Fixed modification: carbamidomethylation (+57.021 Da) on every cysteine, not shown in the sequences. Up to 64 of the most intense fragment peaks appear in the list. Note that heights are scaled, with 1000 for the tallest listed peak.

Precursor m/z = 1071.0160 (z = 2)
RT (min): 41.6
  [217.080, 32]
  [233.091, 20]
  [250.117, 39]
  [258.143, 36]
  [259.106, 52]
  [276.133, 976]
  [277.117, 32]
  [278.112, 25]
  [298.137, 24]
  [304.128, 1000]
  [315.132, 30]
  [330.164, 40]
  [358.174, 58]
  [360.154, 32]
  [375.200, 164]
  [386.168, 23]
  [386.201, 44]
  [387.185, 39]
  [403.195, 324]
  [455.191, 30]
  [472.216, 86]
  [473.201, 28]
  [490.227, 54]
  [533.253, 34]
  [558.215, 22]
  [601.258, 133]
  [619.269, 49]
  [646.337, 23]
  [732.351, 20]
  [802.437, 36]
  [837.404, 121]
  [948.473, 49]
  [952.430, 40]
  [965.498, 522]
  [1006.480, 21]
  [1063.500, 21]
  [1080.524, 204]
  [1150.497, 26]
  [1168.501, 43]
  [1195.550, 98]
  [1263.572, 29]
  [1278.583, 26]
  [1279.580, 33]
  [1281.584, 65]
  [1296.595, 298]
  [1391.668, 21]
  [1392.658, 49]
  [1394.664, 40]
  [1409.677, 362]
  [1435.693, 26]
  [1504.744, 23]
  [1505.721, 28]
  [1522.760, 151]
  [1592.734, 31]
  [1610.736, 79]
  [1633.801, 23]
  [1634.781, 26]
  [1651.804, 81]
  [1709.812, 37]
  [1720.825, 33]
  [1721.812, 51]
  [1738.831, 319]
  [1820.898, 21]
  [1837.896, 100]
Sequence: [Delta:H(2)C(2)]-NYVSEILTDDYRLEQEK
Assignment confidence: 90%
Other possibilities: none
Monoisotopic mass: 2140.0324 Da | Precursor mass error: -7.0 ppm | Explained intensity: 85% | Protein: Tetracyclin repressor-like C-terminal domain-containing protein (Fjoh_0063, A5FNW4) | Protein positions: 130-146 | Taxon: Flavobacterium johnsoniae | Observed mass: 2140.017 Da | Residues whose order the peaks leave open: N1-Y2, E14-K17
Annotated peaks: y4 533.253, y5 646.337, y6 802.437, y7 965.498, y8 1080.524, y9 1195.550, y10 1296.595, y11 1409.677, y12 1522.760, y13 1651.804, y14 1738.831, y15 1837.896, b2 304.128, b3 403.195, b4 490.227, b5 619.269, b6 732.351, y2-18 258.143, y3-18 386.201, y3-17 387.185, y7-17 948.473, y8-17 1063.500, y10-18 1278.583, y10-17 1279.580, y11-18 1391.668, y11-17 1392.658, y12-18 1504.744, y13-18 1633.801, y13-17 1634.781, y14-17 1721.812, b3-17 386.168, b4-18 472.216, b4-17 473.201, b5-18 601.258, a2 276.133, a3 375.200, internal-SE 217.080, internal-SEI 330.164

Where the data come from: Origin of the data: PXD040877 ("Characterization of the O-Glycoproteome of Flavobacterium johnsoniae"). This one is from Flavobacterium johnsoniae UW101. Experimental condition: strain: UW101; material: soluble fraction; extract: SDS-PAGE gel bands, trypsin digest. Proteolysis: trypsin. Data acquired on Orbitrap Fusion Lumos.